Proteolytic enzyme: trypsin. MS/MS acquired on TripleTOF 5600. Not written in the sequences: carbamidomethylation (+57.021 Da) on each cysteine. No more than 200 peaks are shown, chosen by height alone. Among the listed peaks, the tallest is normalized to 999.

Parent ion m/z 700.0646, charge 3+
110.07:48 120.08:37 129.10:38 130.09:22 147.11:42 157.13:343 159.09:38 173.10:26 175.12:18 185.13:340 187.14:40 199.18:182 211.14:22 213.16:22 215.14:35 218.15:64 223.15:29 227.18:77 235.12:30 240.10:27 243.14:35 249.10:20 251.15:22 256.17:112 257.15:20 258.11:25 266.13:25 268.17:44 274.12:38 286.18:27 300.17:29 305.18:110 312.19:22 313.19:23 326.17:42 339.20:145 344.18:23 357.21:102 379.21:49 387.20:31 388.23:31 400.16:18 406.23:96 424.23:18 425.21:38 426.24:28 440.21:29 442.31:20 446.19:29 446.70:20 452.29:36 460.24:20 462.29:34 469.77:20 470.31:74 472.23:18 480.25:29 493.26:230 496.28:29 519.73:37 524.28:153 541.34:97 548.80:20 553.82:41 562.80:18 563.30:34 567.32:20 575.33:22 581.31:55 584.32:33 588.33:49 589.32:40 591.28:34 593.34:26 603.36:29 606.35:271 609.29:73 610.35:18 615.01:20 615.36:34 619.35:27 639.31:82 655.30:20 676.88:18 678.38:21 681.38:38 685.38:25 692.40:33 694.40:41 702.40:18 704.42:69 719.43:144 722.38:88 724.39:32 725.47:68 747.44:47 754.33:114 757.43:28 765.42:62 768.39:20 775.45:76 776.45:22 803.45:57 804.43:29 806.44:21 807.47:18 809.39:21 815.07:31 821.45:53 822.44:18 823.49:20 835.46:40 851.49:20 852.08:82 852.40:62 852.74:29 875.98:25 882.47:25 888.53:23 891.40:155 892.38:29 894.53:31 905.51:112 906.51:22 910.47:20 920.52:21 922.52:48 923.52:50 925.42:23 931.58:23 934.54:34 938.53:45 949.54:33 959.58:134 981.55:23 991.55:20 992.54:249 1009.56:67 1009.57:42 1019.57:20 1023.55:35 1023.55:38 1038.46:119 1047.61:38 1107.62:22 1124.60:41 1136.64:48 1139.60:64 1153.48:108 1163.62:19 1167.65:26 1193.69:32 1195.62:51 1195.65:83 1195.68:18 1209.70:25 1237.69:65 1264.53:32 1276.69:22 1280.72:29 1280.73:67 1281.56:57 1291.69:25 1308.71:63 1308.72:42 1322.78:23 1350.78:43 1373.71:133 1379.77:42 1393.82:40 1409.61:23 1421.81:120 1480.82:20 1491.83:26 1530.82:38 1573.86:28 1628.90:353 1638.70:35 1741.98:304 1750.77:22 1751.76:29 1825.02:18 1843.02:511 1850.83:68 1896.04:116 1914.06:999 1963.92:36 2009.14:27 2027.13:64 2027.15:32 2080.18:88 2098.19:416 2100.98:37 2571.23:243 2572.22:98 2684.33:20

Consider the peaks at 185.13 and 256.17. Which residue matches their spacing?
Observed 71.04, residue mass 71.04, matched to alanine (A).

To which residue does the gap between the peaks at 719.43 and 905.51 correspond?
The step is 186.08; tryptophan (W) has residue mass 186.08 and matches it.

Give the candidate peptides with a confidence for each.
ALATIVRPHFSWILSTSAK (0.99)

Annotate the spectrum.
* 147.11 = y1 +K
* 218.15 = y2 +A
* 305.18 = y3 +S
* 406.23 = y4 +T
* 493.26 = y5 +S
* 606.35 = y6 +L
* 719.43 = y7 +I
* 905.51 = y8 +W
* 992.54 = y9 +S
* 1139.60 = y10 +F
* 1276.69 = y11 +H
* 1373.71 = y12 +P
* 765.42 = y13^2 +R
* 1628.90 = y14 +V
* 1741.98 = y15 +I
* 1843.02 = y16 +T
* 1914.06 = y17 +A
* 2027.13 = y18 +L
* 185.13 = b2 +AL
* 256.17 = b3 +A
* 357.21 = b4 +T
* 470.31 = b5 +I
* 725.47 = b7 +VR
* 959.58 = b9 +PH
* 553.82 = b10^2 +F
* 1193.69 = b11 +S
* 1379.77 = b12 +W
* 803.45 = b14^2 +IL
* 129.10 = y1-H2O
* 130.09 = y1-NH3
* 588.33 = y6-H2O
* 589.32 = y6-NH3
* 702.40 = y7-NH3
* 806.44 = y14-NH3^2
* 1825.02 = y16-H2O
* 1896.04 = y17-H2O
* 2009.14 = y18-H2O
* 339.20 = b4-H2O
* 452.29 = b5-H2O
* 681.38 = b12-H2O^2
* 157.13 = a2
* 694.40 = precursor-NH3^3
* 2098.19 = precursor
* 187.14 = TI-CO internal
* 199.18 = IL-CO internal
* 215.14 = TI internal
* 227.18 = IL internal
* 268.17 = LAT-H2O internal
* 274.12 = SW internal
* 286.18 = LAT internal
* 300.17 = WI internal
* 387.20 = SWI internal
* 655.30 = PHFSW internal
* 768.39 = PHFSWI internal
* 110.07 = H immonium
* 120.08 = F immonium
* 159.09 = W immonium
* 906.51 = y8 iso1

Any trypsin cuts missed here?
None were missed.

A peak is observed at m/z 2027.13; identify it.
The signal at m/z 2027.13 corresponds to y18, namely the last 18 residues (LATIVRPHFSWILSTSAK), charge 1+.